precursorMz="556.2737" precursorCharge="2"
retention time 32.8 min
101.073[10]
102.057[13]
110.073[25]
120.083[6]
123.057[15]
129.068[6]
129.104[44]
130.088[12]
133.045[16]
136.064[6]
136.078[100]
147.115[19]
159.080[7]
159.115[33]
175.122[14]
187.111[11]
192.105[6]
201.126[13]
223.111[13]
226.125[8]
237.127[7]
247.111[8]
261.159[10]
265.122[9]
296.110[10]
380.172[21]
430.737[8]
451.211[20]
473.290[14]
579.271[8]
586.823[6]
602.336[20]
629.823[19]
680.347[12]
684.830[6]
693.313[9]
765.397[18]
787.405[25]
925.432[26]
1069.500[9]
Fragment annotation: y1 +R (175.122), y4 +GQI (473.290), y5 +E (602.336), y6 +Y (765.397), y7 +C[Carbamidomethyl] (925.432), b2 +SV (187.111), a2 (159.115), immonium Q (101.073), immonium E (102.057), immonium C(cam) (133.045), immonium Y (136.078)
Top hit: SVC[Carbamidomethyl]YEGQIR, 99%
Molecular formula: C46H74N14O16S
Calculated mass: 1110.5128 Da
Error: +18.0 ppm
Protein: 33 kDa chaperonin (hslO, A0A5F0MN35)
Protein positions: 8-16
Organism: Carnobacterium divergens
Order taken from the database: S1-V2, G6-I8

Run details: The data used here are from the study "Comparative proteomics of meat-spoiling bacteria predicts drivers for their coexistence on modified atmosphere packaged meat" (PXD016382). Sample details: material: bacterial cells; medium: meat simulation medium; time: exponential growth phase. The protease here was trypsin. Spectra from Q Exactive HF-X, fragmentation method HCD.